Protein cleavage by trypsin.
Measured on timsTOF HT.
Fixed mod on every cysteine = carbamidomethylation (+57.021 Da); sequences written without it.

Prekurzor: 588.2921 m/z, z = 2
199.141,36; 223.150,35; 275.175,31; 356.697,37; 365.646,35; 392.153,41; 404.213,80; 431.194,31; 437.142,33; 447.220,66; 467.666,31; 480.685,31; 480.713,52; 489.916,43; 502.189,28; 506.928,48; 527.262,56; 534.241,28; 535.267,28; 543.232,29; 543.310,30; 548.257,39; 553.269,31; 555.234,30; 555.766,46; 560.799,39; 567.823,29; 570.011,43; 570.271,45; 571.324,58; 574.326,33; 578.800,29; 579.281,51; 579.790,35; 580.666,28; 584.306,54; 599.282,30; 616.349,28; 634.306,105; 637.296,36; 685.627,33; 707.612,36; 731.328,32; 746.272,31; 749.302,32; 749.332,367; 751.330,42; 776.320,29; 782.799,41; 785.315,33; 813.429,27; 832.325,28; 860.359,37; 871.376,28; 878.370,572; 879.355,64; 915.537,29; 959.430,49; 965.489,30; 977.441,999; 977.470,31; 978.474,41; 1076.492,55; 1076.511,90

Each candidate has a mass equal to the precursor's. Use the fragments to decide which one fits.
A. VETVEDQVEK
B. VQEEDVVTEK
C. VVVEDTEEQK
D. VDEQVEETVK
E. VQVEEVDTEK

(C)

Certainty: secure
Peak annotations: 275.175 -> y2; 404.213 -> y3; 634.306 -> y5; 749.332 -> y6; 878.370 -> y7; 977.441 -> y8; 1076.511 -> y9; 199.141 -> b2; 731.328 -> y6-H2O; 860.359 -> y7-H2O; 959.430 -> y8-H2O; 480.713 -> y8-NH3²⁺; 579.281 -> prec-H2O²⁺